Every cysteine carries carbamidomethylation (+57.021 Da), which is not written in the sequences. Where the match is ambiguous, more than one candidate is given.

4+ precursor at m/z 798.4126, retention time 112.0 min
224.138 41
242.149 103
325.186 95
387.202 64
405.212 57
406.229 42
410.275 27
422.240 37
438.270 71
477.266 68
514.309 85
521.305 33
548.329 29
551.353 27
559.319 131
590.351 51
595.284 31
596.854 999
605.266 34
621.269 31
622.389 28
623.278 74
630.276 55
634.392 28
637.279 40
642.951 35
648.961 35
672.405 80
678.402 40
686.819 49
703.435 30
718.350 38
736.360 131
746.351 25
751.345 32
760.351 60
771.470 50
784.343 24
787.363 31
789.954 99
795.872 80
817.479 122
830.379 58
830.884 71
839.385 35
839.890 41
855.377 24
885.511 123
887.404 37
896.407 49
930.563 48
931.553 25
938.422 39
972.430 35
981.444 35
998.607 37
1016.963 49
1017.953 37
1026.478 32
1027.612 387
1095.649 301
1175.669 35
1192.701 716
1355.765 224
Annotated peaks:
- y4, 406.23
- y5, 477.27
- y6, 590.35
- y7, 703.44
- y8, 817.48
- y9, 930.56
- y10, 1027.61
- y10²⁺, 514.31
- b5, 623.28
- b6, 736.36
- b10²⁺, 630.28
- b11²⁺, 686.82
- b12²⁺, 760.35
- b13²⁺, 795.87
- b14²⁺, 839.39
- b15²⁺, 896.41
- b5-H2O, 605.27
- b6-H2O, 718.35
- b10-H2O²⁺, 621.27
- b12-H2O²⁺, 751.35
- b13-NH3²⁺, 787.36
- b14-H2O²⁺, 830.38
- b15-H2O²⁺, 887.40
- b16-NH3²⁺, 938.42
- b17-H2O²⁺, 981.44
- b18-H2O²⁺, 1016.96
- a5, 595.28
- internal PIN, 325.19
- internal LPIN, 438.27
- internal PINLI, 551.35
- internal PINLIA, 622.39
- internal PEHCI, 637.28
- internal PEHCIF, 784.34
- b14-H2O²⁺ isotope, 830.88
- b14²⁺ isotope, 839.89
Peptide matches:
1) EVEQHIPEHCIFASNTSALPINLIATASK [near certain, 99%]
Modifications: only the fixed ones; Precursor mass error: +2.6 ppm; Backbone bonds with an ion: 15 of 28; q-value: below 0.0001; Protein: enoyl-CoA hydratase (MEDL_21747, A0A8S3RDS9); Residues: 462-490; Organism: Mytilus edulis; Order taken from the database: E1-H5, P7-C10, T16-L19, T26-K29
Apparently also in the isolation window: QIYPPINVLPSLSR (2+, m/z 798.96): b2 242.15, b3 405.21, y5 559.32, y6 672.41, y7 771.47, y8 885.51, y10 1095.65, y11 1192.70, y12 1355.77

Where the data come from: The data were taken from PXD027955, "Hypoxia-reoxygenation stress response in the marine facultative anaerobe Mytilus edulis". This one is from Mytilus edulis. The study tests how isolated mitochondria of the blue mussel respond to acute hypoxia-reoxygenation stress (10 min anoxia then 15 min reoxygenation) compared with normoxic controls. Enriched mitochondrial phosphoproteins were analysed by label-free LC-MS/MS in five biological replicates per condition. The sample: material: digestive gland mitochondria; extract: phosphoprotein enrichment; treatment: normoxic control. Protein cleavage by trypsin. Mass spectrometer used: Q Exactive.